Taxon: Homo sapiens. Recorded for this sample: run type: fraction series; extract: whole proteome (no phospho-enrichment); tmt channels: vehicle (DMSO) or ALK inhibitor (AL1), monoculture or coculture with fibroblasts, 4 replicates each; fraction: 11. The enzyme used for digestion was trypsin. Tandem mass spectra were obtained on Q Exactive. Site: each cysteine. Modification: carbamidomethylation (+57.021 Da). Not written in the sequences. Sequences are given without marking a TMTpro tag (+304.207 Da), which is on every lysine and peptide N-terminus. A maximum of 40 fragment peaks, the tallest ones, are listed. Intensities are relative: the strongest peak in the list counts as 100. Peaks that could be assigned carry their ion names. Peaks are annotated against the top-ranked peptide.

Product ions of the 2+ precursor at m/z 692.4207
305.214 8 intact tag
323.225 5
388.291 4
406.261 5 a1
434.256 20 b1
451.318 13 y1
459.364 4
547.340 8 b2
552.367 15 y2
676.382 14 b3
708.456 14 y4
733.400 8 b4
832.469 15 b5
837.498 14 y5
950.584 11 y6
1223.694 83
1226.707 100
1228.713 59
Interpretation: EIEGVTK - 0.99
Elemental formula: C49[13C]14H108N10[15N]4O19
Theoretical neutral mass: 1382.8266 Da
Bonds covered: 6 of 6
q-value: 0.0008
From protein: Exocyst complex component 4 (EXOC4, Q96A65)
Protein positions: 547-553
Organism: Homo sapiens
Observed mass: 1382.827 Da
Stretches of unproven order: none